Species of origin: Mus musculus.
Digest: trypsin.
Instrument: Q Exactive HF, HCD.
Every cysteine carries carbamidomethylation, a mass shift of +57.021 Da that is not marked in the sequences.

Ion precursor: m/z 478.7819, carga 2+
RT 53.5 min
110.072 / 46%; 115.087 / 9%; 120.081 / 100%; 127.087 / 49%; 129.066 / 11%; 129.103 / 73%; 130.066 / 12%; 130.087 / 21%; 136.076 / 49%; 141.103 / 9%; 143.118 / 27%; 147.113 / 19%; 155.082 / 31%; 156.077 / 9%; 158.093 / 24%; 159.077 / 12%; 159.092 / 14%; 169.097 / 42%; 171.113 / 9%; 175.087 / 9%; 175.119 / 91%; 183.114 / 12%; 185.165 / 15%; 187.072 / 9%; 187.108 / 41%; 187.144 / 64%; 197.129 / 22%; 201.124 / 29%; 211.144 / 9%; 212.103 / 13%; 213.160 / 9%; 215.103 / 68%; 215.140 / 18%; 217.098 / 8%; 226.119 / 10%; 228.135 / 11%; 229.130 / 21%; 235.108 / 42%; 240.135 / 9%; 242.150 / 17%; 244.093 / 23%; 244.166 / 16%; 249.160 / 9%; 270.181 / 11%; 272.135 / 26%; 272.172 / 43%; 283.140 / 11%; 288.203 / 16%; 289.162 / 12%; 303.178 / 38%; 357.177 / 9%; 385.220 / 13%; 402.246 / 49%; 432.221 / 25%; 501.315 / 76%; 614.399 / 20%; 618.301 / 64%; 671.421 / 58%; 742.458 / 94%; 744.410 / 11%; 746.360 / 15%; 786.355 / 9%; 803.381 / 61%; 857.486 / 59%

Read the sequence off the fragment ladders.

The precursor, m/z 478.7819 with charge state 2+, has neutral mass 955.549 Da.

Reading the y ions from the C-terminus, with water plus a proton (19.018) as the start:
y1 175.119: +156.101 = R
y2 289.162: +114.043 = N
y3 402.246: +113.084 = L/I
y4 501.315: +99.069 = V
y5 614.399: +113.084 = L/I
y6 671.421: +57.022 = G
y7 742.458: +71.037 = A
y8 857.486: +115.028 = D
Difference between MH+ and the last y ion: 99.07 = V

The peptide that matches is VDAGLVLNR, with a calculated mass of 955.545 Da. The steps do not tell L from I, so the letters chosen there are not shown by the ladders.

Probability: 99%
Ions assigned:
* 158.093 = y1-NH3
* 175.119 = y1
* 187.108 = a2
* 215.103 = b2
* 242.150 = int AGL
* 244.093 = int DAG
* 270.181 = int GLV
* 272.135 = y2-NH3
* 289.162 = y2
* 357.177 = int DAGL
* 385.220 = y3-NH3
* 402.246 = y3
* 501.315 = y4
* 614.399 = y5
* 671.421 = y6
* 742.458 = y7
* 857.486 = y8